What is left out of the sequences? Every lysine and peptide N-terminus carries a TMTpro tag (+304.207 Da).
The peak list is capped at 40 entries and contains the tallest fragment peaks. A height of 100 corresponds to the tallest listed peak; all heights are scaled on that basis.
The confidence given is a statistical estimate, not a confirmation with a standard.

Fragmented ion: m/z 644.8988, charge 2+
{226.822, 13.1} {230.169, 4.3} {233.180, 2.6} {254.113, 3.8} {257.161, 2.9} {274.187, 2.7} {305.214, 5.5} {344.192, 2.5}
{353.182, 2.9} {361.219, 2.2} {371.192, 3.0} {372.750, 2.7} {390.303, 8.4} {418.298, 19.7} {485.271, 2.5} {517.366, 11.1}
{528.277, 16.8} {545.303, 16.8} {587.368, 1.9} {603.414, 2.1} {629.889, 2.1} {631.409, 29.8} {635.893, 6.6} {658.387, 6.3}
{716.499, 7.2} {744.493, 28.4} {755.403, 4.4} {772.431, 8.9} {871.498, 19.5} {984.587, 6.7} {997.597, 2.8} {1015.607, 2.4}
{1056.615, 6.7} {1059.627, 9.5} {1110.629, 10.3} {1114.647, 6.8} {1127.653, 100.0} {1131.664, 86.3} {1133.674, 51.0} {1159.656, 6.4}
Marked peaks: y2-17 = 257.161 | y2 = 274.187 | cleaved tag = 305.214 | y3-17 = 344.192 | y3 = 361.219 | int. PSSV = 371.192 | a1 = 390.303 | b1 = 418.298 | b2 = 517.366 | y5-17 = 528.277 | y5 = 545.303 | a3 = 603.414 | b3 = 631.409 | p-18^2 = 635.893 | y6 = 658.387 | a4 = 716.499 | b4 = 744.493 | y7-17 = 755.403 | y7 = 772.431 | y8 = 871.498 | b7-18 = 997.597 | b7 = 1015.607
Call: LVNIPSSVR
Probability correct: 90%
Also possible: IVNIPSSVR - 5%
Modified residues: only the fixed ones
Formula: C51[13C]7H102N14[15N]2O16
Intensity explained: 40%
Species: Bdellovibrio bacteriovorus
Residues whose order the peaks leave open: P5-S6, V8-R9

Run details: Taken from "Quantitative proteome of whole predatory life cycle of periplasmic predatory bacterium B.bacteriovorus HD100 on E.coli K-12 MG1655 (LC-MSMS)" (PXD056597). Species: Bdellovibrio bacteriovorus HD100. Experimental condition: strain: HD100 and K-12 MG1655; material: cell pellet; genotype: wild type; medium: Ca/HEPES buffer. Enzyme used for proteolysis: trypsin. The spectra were recorded on Orbitrap Fusion Lumos.